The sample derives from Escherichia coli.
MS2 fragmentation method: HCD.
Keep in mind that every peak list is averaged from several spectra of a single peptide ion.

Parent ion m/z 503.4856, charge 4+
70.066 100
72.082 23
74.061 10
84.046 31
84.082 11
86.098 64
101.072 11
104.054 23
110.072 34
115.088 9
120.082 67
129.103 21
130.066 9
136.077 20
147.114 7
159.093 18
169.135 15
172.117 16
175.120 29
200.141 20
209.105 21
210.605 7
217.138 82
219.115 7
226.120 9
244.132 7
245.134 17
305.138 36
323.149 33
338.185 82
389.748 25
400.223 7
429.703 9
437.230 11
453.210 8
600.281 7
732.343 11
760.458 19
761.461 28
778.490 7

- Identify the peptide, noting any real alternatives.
  HANPQTADRFSWFDYR (confidence 99%)

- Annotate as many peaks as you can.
  175.120 (y(1)+), 338.185 (y(2)+), 453.210 (y(3)+), 600.281 (y(4)+), 732.343 (y(11)++), 209.105 (b(2)+), 323.149 (b(3)+), 210.605 (b(4)++), 305.138 (b(3)-H2O+), 226.120 (internal-PQ), 70.066 (immonium P), 74.061 (immonium T), 84.046 (immonium Q-NH3), 101.072 (immonium Q), 110.072 (immonium H), 120.082 (immonium F), 136.077 (immonium Y), 159.093 (immonium W)

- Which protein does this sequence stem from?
  Exodeoxyribonuclease III (xthA, P09030), residues 201 to 216.

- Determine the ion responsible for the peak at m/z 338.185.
  At m/z 338.185: y(2)+, corresponding to the last 2 residues (YR), charge 1+.

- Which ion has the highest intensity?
  m/z 70.066 represents immonium P, namely the immonium ion of proline.

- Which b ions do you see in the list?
  b2, b3 and b4.